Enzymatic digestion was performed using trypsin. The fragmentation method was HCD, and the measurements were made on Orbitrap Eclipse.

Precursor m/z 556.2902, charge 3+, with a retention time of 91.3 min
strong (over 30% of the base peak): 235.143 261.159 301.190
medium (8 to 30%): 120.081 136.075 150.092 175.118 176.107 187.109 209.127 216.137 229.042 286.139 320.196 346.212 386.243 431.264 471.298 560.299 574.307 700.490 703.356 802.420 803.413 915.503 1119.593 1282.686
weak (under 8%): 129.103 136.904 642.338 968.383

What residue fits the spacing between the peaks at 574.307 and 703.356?
Gap: 129.049 | Match: glutamate (E) | Residue mass: 129.043

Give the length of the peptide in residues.
Number of residues: 14.

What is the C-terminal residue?
The residue is arginine (R).

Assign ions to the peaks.
* 175.12 = y1+
* 574.31 = y4+
* 703.36 = y5+
* 802.42 = y6+
* 915.50 = y7+
* 1119.59 = y9+
* 560.30 = y9++
* 286.14 = b3+
* 120.08 = imm F
* 136.08 = imm Y

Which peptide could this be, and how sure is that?
- IGDVYGFLVEHYVR: 99%